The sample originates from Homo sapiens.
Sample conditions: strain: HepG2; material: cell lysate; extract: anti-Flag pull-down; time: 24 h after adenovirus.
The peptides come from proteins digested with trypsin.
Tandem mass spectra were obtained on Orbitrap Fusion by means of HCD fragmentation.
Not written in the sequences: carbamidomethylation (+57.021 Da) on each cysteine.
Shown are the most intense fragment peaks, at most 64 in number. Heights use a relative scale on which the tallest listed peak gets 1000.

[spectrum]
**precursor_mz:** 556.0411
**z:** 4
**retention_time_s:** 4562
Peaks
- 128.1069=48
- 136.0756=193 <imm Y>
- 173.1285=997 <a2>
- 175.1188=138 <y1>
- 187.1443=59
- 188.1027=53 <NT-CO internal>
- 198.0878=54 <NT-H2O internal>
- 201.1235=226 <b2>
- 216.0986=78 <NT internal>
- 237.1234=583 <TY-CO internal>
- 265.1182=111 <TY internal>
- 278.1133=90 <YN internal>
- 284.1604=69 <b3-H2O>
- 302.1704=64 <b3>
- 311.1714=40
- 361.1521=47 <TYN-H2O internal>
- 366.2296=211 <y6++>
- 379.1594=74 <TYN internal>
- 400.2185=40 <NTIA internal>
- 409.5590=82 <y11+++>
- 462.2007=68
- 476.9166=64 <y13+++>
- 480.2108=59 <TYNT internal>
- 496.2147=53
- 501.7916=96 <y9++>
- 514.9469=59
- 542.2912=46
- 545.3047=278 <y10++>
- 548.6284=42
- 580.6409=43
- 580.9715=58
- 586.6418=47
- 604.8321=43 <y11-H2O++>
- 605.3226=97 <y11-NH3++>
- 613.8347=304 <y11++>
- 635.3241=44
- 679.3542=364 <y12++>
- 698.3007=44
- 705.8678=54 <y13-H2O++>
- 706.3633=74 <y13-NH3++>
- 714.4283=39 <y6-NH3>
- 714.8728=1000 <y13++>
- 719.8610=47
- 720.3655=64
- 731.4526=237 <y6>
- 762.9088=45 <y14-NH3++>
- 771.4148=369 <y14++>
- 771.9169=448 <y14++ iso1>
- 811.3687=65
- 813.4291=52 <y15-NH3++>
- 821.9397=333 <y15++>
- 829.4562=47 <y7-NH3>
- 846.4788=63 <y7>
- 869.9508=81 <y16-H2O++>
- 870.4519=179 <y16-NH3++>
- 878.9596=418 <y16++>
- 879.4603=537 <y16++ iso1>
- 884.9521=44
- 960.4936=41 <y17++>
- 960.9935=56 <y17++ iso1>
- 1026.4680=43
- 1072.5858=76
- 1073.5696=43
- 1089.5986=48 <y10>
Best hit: SLTYNTIAMHSGVDTSVLRR, 99%
Modifications: none
Theoretical neutral mass: 2220.1321 Da
Share of listed intensity explained: 89%
Cleavages seen: 13 of 19
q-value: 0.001
Precursor neutral mass: 2220.135 Da
Order taken from the database: S1-L2, G12-V13, T15-R19